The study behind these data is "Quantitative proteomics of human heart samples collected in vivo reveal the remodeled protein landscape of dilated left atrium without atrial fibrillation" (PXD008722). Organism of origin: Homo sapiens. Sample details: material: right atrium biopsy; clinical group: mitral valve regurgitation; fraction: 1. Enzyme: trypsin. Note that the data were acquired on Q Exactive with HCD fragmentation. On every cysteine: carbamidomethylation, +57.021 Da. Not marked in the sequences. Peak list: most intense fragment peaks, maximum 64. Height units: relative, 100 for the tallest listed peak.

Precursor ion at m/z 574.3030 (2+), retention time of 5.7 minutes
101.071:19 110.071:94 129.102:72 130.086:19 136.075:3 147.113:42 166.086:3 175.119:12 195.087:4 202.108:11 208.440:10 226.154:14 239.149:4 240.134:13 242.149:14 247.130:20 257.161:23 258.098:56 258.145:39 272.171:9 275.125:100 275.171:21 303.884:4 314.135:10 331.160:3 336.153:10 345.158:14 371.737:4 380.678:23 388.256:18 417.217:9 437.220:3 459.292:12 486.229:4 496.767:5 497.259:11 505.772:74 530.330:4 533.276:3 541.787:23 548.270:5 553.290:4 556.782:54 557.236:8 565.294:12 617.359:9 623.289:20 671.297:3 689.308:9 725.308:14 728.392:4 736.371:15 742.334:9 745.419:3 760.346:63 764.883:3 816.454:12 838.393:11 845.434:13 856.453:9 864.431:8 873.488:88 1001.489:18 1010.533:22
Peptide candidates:
  HHGAQSAALQK (very high)
Modified residues: none
Elemental formula: C48H78N18O15
Error: +1.8 ppm
Matched intensity: 73%
Cleavages seen: 10 of 10
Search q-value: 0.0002
Species: Homo sapiens
Observed mass: 1146.591 Da
Residues the ladder does not order: none
Peak labels:
147.113: y1 +K
275.171: y2 +Q
388.256: y3 +L
459.292: y4 +A
530.330: y5 +A
617.359: y6 +S
745.419: y7 +Q
816.454: y8 +A
873.488: y9 +G
1010.533: y10 +H
505.772: y10²⁺
275.125: b2 +HH
689.308: b7
345.158: b7²⁺
760.346: b8 +A
380.678: b8²⁺
437.220: b9²⁺ +L
1001.489: b10 +Q
129.102: y1-H2O
130.086: y1-NH3
257.161: y2-H2O
258.145: y2-NH3
728.392: y7-NH3
856.453: y9-NH3
496.767: y10-H2O²⁺
497.259: y10-NH3²⁺
314.135: b3-H2O
671.297: b7-H2O
336.153: b7-H2O²⁺
742.334: b8-H2O
247.130: a2
565.294: precursor-H2O²⁺
195.087: int HG
242.149: int LQ
101.071: immonium Q
110.071: immonium H